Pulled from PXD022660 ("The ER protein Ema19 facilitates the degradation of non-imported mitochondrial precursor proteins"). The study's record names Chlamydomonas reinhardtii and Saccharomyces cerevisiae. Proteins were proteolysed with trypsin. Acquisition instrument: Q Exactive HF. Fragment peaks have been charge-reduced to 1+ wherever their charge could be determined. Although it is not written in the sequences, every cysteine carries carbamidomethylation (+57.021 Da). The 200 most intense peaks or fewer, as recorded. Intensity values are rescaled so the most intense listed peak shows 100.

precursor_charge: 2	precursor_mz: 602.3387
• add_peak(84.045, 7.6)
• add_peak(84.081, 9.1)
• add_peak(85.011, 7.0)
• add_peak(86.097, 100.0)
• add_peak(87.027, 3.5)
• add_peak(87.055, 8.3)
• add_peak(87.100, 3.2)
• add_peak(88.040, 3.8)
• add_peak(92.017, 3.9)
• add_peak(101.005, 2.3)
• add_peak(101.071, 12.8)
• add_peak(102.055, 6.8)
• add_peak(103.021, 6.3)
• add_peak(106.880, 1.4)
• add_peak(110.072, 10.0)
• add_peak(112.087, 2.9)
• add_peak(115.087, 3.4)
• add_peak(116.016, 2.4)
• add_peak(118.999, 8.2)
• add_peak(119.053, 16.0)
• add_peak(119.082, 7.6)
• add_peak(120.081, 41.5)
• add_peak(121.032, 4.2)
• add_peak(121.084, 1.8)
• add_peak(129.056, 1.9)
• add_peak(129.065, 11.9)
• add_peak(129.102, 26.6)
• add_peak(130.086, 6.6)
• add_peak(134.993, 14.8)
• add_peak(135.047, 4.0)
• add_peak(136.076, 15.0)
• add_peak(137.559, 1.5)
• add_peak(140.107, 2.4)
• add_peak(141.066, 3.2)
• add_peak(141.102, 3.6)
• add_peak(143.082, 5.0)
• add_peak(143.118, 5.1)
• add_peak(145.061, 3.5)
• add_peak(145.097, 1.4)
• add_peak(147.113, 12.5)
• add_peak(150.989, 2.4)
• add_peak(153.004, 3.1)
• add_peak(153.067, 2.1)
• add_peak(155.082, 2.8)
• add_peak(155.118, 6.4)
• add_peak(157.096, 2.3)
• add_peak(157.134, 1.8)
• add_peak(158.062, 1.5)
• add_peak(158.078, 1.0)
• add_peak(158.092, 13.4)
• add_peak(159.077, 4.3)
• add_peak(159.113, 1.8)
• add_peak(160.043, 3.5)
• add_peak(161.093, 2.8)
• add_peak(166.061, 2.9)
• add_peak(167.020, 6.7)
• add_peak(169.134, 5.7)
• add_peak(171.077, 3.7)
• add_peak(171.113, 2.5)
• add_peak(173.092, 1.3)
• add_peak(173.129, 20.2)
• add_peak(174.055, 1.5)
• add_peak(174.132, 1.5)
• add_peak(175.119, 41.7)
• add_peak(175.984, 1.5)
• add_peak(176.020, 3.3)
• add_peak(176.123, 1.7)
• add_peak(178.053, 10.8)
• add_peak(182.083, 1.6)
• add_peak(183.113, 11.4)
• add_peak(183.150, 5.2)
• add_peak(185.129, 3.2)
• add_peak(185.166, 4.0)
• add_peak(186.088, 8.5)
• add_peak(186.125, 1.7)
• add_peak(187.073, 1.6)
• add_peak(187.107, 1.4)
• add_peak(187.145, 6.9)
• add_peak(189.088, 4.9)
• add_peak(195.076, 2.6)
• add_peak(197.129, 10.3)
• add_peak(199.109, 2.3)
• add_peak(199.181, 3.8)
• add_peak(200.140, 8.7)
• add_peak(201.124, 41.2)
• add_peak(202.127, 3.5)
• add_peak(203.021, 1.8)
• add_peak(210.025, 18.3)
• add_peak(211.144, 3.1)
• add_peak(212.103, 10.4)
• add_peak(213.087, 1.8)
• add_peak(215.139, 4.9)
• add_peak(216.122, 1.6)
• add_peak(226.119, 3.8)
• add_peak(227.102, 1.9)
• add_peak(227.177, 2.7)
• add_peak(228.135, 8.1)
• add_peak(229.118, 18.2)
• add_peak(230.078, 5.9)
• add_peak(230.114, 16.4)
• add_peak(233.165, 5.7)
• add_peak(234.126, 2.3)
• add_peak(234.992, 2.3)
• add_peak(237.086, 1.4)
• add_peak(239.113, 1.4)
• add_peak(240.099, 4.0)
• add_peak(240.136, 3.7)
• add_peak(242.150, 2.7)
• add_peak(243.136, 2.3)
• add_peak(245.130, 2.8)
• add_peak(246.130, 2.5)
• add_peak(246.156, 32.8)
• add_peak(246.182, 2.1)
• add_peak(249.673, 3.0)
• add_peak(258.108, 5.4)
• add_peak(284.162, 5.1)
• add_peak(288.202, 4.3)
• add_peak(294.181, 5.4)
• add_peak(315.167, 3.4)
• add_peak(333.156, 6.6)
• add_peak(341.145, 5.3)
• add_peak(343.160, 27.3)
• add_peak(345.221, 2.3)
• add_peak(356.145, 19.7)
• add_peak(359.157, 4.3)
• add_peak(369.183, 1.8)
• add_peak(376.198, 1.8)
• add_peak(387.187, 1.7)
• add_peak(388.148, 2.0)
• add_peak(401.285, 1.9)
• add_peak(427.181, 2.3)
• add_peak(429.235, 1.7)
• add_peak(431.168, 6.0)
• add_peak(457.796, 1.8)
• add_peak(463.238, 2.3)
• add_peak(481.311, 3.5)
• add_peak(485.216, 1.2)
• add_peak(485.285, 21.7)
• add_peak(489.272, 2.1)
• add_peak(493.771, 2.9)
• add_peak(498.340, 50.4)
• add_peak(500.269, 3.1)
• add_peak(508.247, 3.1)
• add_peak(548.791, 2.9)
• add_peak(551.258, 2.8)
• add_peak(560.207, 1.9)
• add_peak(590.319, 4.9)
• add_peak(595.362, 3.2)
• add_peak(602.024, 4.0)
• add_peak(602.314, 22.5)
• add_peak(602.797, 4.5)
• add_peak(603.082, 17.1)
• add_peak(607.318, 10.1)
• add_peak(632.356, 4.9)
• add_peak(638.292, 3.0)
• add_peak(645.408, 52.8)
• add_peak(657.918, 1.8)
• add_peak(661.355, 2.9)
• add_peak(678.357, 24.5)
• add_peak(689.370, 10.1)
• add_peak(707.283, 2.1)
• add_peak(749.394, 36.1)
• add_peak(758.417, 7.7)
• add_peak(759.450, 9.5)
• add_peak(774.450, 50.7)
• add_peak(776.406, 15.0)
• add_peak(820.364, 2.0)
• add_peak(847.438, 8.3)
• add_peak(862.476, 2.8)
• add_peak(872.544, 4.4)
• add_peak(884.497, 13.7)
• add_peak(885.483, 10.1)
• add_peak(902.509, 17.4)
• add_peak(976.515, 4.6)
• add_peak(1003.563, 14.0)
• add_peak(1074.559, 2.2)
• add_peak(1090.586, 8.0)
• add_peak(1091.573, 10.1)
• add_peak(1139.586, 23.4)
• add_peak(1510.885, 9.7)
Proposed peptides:
- LSTQEFPLLR - 99%
Monoisotopic mass: 1202.6659 Da; Precursor mass error: -2.6 ppm; Share of listed intensity explained: 38%; Bond coverage: 9 of 9; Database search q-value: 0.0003; Protein: PAN2-PAN3 deadenylation complex catalytic subunit PAN2 (PAN2, P53010); Precursor neutral mass: 1202.663 Da
Peak identities: 175.119 y1 | 288.202 y2 | 401.285 y3 | 498.340 y4 | 645.408 y5 | 774.450 y6 | 902.509 y7 | 1003.563 y8 | 1090.586 y9 | 201.124 b2 | 158.092 y1-NH3 | 481.311 y4-NH3 | 884.497 y7-H2O | 885.483 y7-NH3 | 493.771 y8-NH3++ | 183.113 b2-H2O | 284.162 b3-H2O | 173.129 a2 | 341.145 internal-TQE-H2O | 359.157 internal-TQE | 84.045 immonium E-H2O | 86.097 immonium L/I | 101.071 immonium Q | 102.055 immonium E | 112.087 immonium R-NH3 | 120.081 immonium F | 87.100 immonium L/I iso1 | 121.084 immonium F iso1 | 174.132 a2 iso1 | 176.123 y1 iso1 | 202.127 b2 iso1